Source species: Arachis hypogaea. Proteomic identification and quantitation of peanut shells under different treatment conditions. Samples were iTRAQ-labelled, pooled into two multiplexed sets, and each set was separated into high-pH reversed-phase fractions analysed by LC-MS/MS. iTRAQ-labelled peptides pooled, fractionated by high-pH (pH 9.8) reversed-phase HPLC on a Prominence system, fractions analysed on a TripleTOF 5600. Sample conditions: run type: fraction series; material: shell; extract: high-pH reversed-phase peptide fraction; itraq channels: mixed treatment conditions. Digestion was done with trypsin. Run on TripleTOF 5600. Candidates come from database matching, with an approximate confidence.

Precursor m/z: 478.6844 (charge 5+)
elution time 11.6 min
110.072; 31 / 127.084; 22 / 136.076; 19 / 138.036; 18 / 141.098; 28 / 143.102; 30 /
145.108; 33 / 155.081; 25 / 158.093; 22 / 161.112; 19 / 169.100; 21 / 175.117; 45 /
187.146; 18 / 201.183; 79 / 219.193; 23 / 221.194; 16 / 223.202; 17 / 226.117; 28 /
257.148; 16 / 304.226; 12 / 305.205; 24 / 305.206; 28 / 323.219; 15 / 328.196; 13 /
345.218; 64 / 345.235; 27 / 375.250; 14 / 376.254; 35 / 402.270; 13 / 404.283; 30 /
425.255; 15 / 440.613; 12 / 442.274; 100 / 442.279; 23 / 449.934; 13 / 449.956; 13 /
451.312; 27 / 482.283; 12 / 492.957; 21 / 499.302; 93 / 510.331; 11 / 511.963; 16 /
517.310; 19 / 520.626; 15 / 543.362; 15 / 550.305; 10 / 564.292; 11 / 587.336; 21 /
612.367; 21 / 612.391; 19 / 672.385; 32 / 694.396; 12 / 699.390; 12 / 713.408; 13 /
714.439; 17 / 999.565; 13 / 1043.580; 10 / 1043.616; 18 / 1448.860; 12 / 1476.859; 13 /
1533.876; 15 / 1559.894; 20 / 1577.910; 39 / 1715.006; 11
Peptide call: (itraq8)-VREPK(itraq8)EETVTLGPAVR (99%)
Molecular formula: C91[13C]14H181N29[15N]2O31 | Precursor error: -3.9 ppm | Matched intensity: 36% | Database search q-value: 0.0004 | Protein: 40S ribosomal protein S14 (Ahy_A03g010432, A0A444YJM4) | Species: Arachis hypogaea | Measured neutral mass: 2388.386 Da | Order not fixed by the main ion series: R2-E6, A14-V15
Annotation:
ion	m/z
y1	175.117
y3	345.218
y4	442.279
y5	499.302
y6	612.391
y7	713.408
b1	404.283
b6(3+)	449.956
b7	1476.859
b7(3+)	492.957
b8	1577.910
y1-17	158.093
y3-17	328.196
y4-17	425.255
y5-17	482.283
b2-17	543.362
b3-17	672.385
b8-18	1559.894
a7	1448.860
GPA internal	226.117